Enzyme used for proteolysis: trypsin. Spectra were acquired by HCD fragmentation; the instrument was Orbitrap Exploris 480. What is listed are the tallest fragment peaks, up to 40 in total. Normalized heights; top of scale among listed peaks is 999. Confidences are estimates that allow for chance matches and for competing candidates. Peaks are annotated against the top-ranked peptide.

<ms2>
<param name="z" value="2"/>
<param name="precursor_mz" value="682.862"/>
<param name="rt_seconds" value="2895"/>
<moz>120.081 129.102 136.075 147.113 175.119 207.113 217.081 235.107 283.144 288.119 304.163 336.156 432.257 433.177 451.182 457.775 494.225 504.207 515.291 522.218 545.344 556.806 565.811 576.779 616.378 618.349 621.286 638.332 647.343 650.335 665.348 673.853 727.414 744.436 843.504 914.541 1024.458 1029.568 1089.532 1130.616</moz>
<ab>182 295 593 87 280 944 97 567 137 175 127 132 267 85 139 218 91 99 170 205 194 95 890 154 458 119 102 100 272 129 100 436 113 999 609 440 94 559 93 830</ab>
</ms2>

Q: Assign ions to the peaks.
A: y1 +R = 175.12; y2 +E = 304.16; y3 +K = 432.26; y4 +I = 545.34; y5 +A = 616.38; y6 +Q = 744.44; y7 +V = 843.50; y8 +A = 914.54; y8^2+ = 457.78; y9 +D = 1029.57; y9^2+ = 515.29; y10 +T = 1130.62; y10^2+ = 565.81; y11^2+ +Y = 647.34; b2 +AY = 235.11; b3 +T = 336.16; b4 +D = 451.18; b5 +A = 522.22; b6 +V = 621.29; y6-NH3 = 727.41; y10-H2O^2+ = 556.81; y11-H2O^2+ = 638.33; b5-H2O = 504.21; a2 = 207.11; a5 = 494.23; precursor-H2O^2+ = 673.85; int(TD) = 217.08; int(TDA) = 288.12; imm(Y) = 136.08

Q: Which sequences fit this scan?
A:
- AYTDAVQAIKER [0.99]

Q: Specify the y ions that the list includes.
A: y1, y2, y3, y4, y5, y6, y7, y8, y9, y10 and y11.

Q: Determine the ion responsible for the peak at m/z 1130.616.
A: It is y10 at m/z 1130.616: the last 10 residues (TDAVQAIKER), charge 1+.

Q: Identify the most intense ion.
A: It is y6 at m/z 744.436: the last 6 residues (QAIKER), charge 1+.

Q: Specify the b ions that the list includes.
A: b2, b3, b4, b5 and b6.